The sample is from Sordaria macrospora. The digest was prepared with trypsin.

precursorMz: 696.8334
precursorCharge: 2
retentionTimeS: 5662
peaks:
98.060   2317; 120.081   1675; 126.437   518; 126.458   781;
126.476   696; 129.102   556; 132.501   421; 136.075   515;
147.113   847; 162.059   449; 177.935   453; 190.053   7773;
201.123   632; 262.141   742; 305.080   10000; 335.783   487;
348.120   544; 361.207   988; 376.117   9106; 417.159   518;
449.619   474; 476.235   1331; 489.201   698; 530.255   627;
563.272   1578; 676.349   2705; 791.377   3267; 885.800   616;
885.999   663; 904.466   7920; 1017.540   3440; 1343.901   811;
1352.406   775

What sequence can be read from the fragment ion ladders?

Precursor neutral mass is 1391.652 Da (m/z 696.8334, charge state 2+).

y ladder, starting at 19.018 for water plus a proton, read from the C-terminus:
y1 147.113: +128.095 = K
y2 262.141: +115.028 = D
y3 361.207: +99.066 = V
y4 476.235: +115.028 = D
y5 563.272: +87.037 = S
y6 676.349: +113.077 = L/I
y7 791.377: +115.028 = D
y8 904.466: +113.089 = L/I
y9 1017.540: +113.074 = L/I
From the final y ion to the whole peptide (MH+): 375.12 = a gap (residues unknown)

Beginning at a proton (1.007), read the b ions from the N-terminus:
b1 190.053: +189.046 = M(+15.99) with the terminal +42.01
b2 305.080: +115.027 = D
b3 376.117: +71.037 = A
b4 489.201: +113.084 = L/I

The spectrum is assigned to [Acetyl]-M[Oxidation]DAIIDLSDVDK, calculated mass 1391.649 Da. These steps cannot tell L from I.

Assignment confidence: very strong
Matched peaks: b2 at 305.080, b3 at 376.117, y8 at 904.466, b1 at 190.053, y9 at 1017.540, y7 at 791.377, y6 at 676.349, y5 at 563.272, y4 at 476.235, y3 at 361.207, y1 at 147.113, y2 at 262.141, b4 at 489.201, internal LS at 201.123, y1-H2O at 129.102, a3 at 348.120, internal SDVD at 417.159, a1 at 162.059